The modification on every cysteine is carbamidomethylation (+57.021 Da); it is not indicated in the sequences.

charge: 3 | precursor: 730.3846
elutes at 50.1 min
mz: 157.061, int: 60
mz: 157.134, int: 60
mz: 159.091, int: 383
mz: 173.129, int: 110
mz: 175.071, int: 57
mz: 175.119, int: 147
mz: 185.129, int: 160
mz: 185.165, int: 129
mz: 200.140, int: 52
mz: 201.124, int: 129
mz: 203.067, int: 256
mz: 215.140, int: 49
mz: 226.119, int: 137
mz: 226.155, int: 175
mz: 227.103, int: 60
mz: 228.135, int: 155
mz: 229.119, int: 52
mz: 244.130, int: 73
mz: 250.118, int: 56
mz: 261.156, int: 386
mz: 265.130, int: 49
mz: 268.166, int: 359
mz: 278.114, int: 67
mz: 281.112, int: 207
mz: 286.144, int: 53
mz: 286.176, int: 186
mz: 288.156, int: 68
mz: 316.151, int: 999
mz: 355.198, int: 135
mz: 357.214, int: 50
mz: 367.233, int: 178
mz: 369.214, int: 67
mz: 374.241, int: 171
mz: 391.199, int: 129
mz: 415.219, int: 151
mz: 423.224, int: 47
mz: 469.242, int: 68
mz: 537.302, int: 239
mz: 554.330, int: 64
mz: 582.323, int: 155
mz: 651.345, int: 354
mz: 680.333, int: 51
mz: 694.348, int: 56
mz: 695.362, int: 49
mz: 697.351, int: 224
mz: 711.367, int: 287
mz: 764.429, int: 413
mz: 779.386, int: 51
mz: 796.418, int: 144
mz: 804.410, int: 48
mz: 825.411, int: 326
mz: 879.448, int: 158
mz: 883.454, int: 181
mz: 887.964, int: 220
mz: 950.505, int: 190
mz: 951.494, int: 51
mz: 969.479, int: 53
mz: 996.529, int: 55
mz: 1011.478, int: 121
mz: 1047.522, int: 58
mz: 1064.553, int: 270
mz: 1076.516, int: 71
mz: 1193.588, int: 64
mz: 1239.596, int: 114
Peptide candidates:
1. SDLVPKENLENWLNYLNK, very strong
PTMs: none
Formula: C99H153N25O31
Calculated mass: 2188.1164 Da
Matched intensity: 64%
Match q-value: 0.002
Protein: Guanine nucleotide-binding protein-like 3 (Gnl3, Q8CI11)
Location: 178-195
Protein's organism: Mus musculus
Precursor neutral mass: 2188.132 Da
Residues the ladder does not order: S1-D2, P5-N8, N17-K18
Assignments: 261.156 y2; 374.241 y3; 537.302 y4; 651.345 y5; 764.429 y6; 950.505 y7; 1064.553 y8; 1193.588 y9; 887.964 y14^2; 203.067 b2; 316.151 b3; 415.219 b4; 883.454 b8; 996.529 b9; 244.130 y2-NH3; 357.214 y3-NH3; 1047.522 y8-NH3; 879.448 y14-NH3^2; 175.071 a2; 288.156 a3; 200.140 NL-CO internal; 201.124 DL-CO internal; 226.155 PK internal; 228.135 NL internal; 229.119 DL internal; 250.118 NY-CO internal; 278.114 NY internal; 355.198 PKE internal; 391.199 LNY internal; 469.242 PKEN internal; 582.323 PKENL internal; 711.367 PKENLE internal; 159.091 Imm-W

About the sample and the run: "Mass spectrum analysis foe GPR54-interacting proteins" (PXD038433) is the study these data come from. The sample material stems from Mus musculus. Conditions of this sample: strain: RAW264.7; material: macrophage cell line whole-cell lysate; time: 20 minutes; extract: anti-Gpr54 immunoprecipitation, on-bead tryptic digest. Proteolysis: trypsin. MS instrument: Q Exactive | fragmentation: HCD.